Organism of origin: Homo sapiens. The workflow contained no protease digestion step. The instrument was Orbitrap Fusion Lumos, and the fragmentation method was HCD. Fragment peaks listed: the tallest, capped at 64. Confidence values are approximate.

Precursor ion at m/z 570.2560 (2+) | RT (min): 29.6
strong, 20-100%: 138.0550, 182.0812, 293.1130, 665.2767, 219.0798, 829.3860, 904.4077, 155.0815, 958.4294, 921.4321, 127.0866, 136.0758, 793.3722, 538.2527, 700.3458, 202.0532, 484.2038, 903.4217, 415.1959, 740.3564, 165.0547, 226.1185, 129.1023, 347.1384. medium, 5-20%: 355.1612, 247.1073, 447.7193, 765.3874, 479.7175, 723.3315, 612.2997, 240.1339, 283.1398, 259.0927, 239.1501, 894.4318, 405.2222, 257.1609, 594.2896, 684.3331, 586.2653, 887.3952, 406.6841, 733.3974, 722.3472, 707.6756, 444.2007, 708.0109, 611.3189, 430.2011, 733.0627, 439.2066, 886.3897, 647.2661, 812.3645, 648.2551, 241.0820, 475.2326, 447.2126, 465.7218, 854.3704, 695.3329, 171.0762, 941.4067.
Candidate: AM[Oxidation]QKPQEEY, probability 99%
Elemental formula: C48H74N12O18S
Calculated monoisotopic mass: 1138.4965 Da
Precursor mass error: +0.9 ppm
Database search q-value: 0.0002
Protein match: Unconventional myosin-If (MYO1F, O00160)
Location: 372-380
Taxon: Homo sapiens
Neutral mass: 1138.497 Da
Residues whose order the peaks leave open: A1-M2, P5-Q6
Fragment matches: 136.0758 is imm(Y) | 155.0815 is b2-CH4SO+ | 182.0812 is y1+ | 219.0798 is b2+ | 226.1185 is PQ internal | 241.0820 is EE-H2O internal | 257.1609 is QK internal | 259.0927 is EE internal | 283.1398 is b3-CH4SO+ | 293.1130 is y2-H2O+ | 347.1384 is b3+ | 355.1612 is PQE internal | 406.6841 is b7-NH3++ | 415.1959 is b7++ | 475.2326 is b4+ | 479.7175 is b8++ | 484.2038 is PQEE internal | 538.2527 is precursor-CH4SO++ | 647.2661 is y5-H2O+ | 648.2551 is y5-NH3+ | 665.2767 is y5+ | 700.3458 is b6+ | 765.3874 is b7-CH4SO+ | 793.3722 is y6+ | 812.3645 is b7-NH3+ | 829.3860 is b7+ | 894.4318 is b8-CH4SO+ | 903.4217 is y7-H2O+ | 904.4077 is y7-NH3+ | 921.4321 is y7+ | 941.4067 is b8-NH3+ | 958.4294 is b8+